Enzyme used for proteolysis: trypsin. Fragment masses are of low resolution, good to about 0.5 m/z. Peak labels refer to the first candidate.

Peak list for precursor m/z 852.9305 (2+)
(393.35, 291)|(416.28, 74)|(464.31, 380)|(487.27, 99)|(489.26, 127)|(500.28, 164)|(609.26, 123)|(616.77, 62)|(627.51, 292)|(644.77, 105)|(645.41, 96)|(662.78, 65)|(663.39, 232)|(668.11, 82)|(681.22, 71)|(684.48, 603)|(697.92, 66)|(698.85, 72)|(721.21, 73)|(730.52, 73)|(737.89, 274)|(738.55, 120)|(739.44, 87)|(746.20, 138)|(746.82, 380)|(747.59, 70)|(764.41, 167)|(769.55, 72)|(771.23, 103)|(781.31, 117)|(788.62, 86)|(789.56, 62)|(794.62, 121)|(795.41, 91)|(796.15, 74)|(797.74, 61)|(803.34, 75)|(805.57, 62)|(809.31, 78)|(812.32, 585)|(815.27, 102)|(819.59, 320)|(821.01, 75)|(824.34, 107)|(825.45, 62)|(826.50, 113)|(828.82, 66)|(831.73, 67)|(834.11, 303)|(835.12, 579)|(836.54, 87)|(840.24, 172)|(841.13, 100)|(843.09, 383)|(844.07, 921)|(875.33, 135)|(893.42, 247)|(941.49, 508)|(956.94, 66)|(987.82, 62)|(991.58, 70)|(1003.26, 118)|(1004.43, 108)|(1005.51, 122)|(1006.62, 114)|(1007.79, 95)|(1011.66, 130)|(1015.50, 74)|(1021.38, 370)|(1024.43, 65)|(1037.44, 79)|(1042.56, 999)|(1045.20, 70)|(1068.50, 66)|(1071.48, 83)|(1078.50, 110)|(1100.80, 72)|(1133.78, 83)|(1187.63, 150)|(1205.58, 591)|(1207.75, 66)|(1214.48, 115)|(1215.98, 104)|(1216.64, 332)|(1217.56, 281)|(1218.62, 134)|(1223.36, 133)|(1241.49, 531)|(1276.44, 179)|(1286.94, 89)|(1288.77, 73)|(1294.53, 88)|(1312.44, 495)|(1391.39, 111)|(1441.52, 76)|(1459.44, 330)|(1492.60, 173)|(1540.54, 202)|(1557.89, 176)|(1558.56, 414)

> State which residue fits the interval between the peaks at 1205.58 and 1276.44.
Spacing 70.86 -> alanine (A), residue mass 71.04.

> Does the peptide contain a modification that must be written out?
Modifications to report: none.

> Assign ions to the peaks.
| m/z | ion |
|---|---|
| 393.35 | y3 |
| 464.31 | y4 |
| 500.28 | b5 |
| 609.26 | y5-H2O |
| 627.51 | y5 |
| 645.41 | b6-H2O |
| 663.39 | b6 |
| 684.48 | y6 |
| 746.82 | y13(2+) |
| 764.41 | b7 |
| 803.34 | y14(2+) |
| 812.32 | y7 |
| 844.07 | prec-H2O(2+) |
| 875.33 | b8-H2O |
| 893.42 | b8 |
| 941.49 | y8 |
| 1021.38 | b9 |
| 1024.43 | y9-H2O |
| 1042.56 | y9 |
| 1078.50 | b10 |
| 1187.63 | y10-H2O |
| 1205.58 | y10 |
| 1241.49 | b11 |
| 1276.44 | y11 |
| 1294.53 | b12-H2O |
| 1312.44 | b12 |
| 1441.52 | b13-H2O |
| 1459.44 | b13 |
| 1492.60 | y13 |
| 1558.56 | b14 |

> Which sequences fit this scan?
  VITDAYTEQGYAFVK: confident, 99%

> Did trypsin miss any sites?
Zero missed sites.

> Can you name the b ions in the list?
b5, b6, b7, b8, b9, b10, b11, b12, b13 and b14.